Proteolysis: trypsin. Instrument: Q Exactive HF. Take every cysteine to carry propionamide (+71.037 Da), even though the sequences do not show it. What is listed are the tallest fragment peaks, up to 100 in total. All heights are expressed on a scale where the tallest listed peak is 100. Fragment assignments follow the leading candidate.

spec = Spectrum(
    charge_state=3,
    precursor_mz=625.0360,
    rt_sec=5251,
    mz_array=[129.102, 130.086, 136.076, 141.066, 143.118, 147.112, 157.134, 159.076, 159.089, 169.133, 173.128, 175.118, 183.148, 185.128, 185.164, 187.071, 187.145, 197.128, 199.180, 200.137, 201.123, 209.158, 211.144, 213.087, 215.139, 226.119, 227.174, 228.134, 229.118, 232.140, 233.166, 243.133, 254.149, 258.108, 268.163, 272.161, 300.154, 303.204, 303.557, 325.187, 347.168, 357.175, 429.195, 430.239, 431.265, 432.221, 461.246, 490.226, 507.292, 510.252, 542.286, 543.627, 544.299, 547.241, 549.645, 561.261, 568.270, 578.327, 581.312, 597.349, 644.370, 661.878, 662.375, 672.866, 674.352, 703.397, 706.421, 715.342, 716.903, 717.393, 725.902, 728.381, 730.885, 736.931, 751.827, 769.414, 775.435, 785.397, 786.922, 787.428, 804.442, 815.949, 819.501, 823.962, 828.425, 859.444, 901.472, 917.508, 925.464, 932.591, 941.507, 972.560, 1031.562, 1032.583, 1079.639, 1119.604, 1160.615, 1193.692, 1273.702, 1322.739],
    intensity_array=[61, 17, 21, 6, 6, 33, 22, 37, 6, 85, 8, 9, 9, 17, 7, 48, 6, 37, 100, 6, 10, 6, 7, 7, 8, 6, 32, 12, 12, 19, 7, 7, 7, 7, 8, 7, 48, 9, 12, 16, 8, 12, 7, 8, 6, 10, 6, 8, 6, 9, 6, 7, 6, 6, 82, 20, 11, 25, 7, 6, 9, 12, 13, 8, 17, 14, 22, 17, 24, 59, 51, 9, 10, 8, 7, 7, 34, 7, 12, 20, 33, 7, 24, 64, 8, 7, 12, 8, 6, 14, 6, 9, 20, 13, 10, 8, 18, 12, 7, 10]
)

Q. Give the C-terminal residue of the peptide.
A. Lysine, K.

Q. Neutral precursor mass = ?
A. 1872.086 Da, calculated as (m/z − 1.00728) × 3.

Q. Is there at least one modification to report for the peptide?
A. No, nothing to report.

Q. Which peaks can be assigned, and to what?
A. 147.112 is y1, 303.204 is y3, 431.265 is y4, 578.327 is y5, 706.421 is y6, 819.501 is y7, 932.591 is y8, 1079.639 is y9, 1193.692 is y10, 597.349 is y10++, 1322.739 is y11, 661.878 is y11++, 725.902 is y12++, 775.435 is y13++, 823.962 is y14++, 549.645 is y14+++, 227.174 is b2, 941.507 is b8, 129.102 is y1-H2O, 130.086 is y1-NH3, 716.903 is y12-H2O++, 717.393 is y12-NH3++, 662.375 is b6-H2O, 199.180 is a2, 325.187 is int(PVQ), 357.175 is int(VQE), 432.221 is int(FQGV), 461.246 is int(KFQG), 568.270 is int(PVQEN), 715.342 is int(PVQENF)

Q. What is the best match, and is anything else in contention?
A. {"LLPVQENFLLKFQGVK": 0.99}
Probable second peptide in the scan: DAILDALENLTADELKK (3+, m/z 624.67): 187.071 is b2, 300.154 is b3, 703.397 is y6, 804.442 is y7, 1031.562 is y9, 1160.615 is y10